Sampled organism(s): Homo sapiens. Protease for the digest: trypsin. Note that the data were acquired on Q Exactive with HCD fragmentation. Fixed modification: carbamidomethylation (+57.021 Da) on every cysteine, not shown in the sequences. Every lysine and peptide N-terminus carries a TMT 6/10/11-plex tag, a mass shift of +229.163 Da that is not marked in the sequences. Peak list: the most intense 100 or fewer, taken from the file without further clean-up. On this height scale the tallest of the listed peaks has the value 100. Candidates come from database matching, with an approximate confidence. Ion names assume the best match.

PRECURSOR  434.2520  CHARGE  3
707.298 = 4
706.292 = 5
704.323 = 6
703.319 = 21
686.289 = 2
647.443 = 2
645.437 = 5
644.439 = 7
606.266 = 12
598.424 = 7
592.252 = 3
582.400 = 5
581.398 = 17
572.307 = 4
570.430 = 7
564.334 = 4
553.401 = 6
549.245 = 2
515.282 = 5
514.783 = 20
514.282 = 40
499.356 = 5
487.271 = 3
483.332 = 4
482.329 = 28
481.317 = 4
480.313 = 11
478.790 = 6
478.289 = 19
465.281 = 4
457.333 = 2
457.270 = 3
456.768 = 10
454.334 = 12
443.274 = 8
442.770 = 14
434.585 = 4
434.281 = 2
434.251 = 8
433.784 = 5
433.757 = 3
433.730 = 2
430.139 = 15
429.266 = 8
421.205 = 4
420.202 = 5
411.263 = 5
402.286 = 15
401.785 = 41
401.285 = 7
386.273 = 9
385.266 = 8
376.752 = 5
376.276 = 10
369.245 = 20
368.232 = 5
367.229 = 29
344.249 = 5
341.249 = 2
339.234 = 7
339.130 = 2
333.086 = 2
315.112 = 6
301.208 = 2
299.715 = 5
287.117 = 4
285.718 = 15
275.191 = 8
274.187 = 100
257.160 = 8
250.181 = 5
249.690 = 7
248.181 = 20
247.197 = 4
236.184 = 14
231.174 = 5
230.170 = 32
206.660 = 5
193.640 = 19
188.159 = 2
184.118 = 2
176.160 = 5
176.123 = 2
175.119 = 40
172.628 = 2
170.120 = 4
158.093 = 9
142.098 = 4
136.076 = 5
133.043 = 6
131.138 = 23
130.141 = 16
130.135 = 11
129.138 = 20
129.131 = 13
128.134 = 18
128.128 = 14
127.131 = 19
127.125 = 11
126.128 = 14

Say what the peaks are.
reporter ion 126.128 | reporter ion 127.125 | reporter ion 127.131 | reporter ion 128.128 | reporter ion 128.134 | reporter ion 129.131 | reporter ion 129.138 | reporter ion 130.135 | reporter ion 130.141 | reporter ion 131.138 | immonium C(cam) 133.043 | y1-NH3 158.093 | y1 175.119 | y1 iso1 176.123 | b1^2 193.640 | intact tag 230.170 | intact tag iso1 231.174 | b2^2 250.181 | y2-NH3 257.160 | y2 274.187 | y2 iso1 275.191 | b3^2 299.715 | internal PGC 315.112 | internal GCD 333.086 | b4-H2O^2 339.234 | b5^2 376.752 | b1 386.273 | internal PGCD 430.139 | precursor^3 434.251 | precursor^3 iso1 434.585 | b6^2 456.768 | b6^2 iso1 457.270 | b2-NH3 482.329 | b2-NH3 iso1 483.332 | b2 499.356 | b7^2 514.282 | b7^2 iso1 514.783 | b7^2 iso2 515.282 | y4 549.245 | a3 570.430 | b3-NH3 581.398 | b3-NH3 iso1 582.400 | b3 598.424 | y5 606.266 | y6-NH3 686.289 | y6 703.319 | y6 iso1 704.323

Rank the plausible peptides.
{"RLVPGCDVR": "confident"}

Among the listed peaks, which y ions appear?
y1, y2, y4, y5 and y6.

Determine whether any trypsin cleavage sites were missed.
The chain stayed uncut after R1, which makes 1.